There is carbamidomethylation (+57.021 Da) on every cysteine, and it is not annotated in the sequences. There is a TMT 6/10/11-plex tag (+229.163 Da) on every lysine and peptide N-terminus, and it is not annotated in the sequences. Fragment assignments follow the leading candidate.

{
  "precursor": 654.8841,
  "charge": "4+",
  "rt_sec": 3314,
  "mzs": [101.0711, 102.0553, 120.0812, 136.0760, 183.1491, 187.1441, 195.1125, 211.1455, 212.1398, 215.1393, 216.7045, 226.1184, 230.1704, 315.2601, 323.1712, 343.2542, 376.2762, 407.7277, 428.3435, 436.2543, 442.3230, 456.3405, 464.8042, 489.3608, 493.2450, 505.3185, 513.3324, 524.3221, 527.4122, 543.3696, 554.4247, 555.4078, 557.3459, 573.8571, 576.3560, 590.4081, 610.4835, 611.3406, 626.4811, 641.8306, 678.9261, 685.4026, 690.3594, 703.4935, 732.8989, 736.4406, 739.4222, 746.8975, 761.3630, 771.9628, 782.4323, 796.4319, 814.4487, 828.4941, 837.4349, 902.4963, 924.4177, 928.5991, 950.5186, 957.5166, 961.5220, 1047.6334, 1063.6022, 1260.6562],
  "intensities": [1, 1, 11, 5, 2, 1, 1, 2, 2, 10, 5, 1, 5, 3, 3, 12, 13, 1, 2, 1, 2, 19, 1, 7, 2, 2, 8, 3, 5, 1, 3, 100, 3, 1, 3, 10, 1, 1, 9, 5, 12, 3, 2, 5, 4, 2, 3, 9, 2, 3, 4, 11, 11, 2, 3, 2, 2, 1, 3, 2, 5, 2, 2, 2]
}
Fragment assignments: -
First choice: no reliable match
Measured neutral mass: 2615.507 Da

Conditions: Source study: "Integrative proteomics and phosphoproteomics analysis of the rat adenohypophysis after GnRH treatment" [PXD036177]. The sample under study is from Rattus norvegicus. Sample conditions: material: adenohypophysis; multiplexed conditions: negative control and GnRH (gonadorelin) treated. Enzyme used for proteolysis: trypsin. Fragmentation by HCD; spectra measured on Q Exactive HF.